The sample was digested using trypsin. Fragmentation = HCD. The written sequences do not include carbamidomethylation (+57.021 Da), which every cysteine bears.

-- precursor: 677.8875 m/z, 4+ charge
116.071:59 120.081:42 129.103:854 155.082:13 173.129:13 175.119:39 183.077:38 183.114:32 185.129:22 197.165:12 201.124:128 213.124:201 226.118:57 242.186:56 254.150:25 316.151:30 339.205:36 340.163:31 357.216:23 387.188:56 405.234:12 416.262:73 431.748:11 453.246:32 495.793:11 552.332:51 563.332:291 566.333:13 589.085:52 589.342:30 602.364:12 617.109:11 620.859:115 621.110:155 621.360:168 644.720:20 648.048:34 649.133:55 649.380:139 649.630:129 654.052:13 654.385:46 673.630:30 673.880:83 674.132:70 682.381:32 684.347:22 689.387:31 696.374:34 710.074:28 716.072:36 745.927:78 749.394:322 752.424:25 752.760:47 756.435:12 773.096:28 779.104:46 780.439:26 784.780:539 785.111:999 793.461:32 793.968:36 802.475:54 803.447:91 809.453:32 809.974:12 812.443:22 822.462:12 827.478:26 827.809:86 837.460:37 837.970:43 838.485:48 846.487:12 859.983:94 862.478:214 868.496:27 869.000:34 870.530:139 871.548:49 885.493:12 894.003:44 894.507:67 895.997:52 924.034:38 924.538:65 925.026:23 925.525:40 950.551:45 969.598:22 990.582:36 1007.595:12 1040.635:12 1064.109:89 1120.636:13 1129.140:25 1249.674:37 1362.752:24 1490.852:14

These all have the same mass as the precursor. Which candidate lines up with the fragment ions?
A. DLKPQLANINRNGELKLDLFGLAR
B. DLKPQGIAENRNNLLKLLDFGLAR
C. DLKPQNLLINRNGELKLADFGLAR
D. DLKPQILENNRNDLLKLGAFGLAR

Option C. Number of matched b and y ions: 10 for A, 9 for B, 26 for C and 9 for D.

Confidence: 99%
Peak identities: y1 = 175.119, y4 = 416.262, y5 = 563.332, y7 = 749.394, y8 = 862.478, y8 2+ = 431.748, y9 = 990.582, y9 2+ = 495.793, y10 2+ = 552.332, y14 2+ = 780.439, y15 2+ = 837.460, y16 2+ = 894.003, y17 2+ = 950.551, y19 2+ = 1064.109, y20 3+ = 752.424, y21 3+ = 784.780, y22 3+ = 827.478, y22 4+ = 620.859, y23 4+ = 649.133, b3 = 357.216, b6 = 696.374, b7 = 809.453, b7 2+ = 405.234, b14 2+ = 803.447, b15 2+ = 859.983, b16 2+ = 924.034, b17 3+ = 654.052, b19 3+ = 716.072, y16-NH3 2+ = 885.493, b3-H2O = 339.205, b10-H2O 2+ = 566.333, b18-NH3 2+ = 1007.595, a2 = 201.124, prec-NH3 4+ = 673.630, internal-PQN = 340.163, internal-PQNL = 453.246, imm. F = 120.081, y22 4+ M+1 = 621.110, y22 4+ M+2 = 621.360, y23 4+ M+1 = 649.380, y23 4+ M+2 = 649.630, prec-NH3 4+ M+1 = 673.880, prec-NH3 4+ M+2 = 674.132, y20 3+ M+1 = 752.760, y21 3+ M+1 = 785.111, y16 2+ M+1 = 894.507, b16 2+ M+1 = 924.538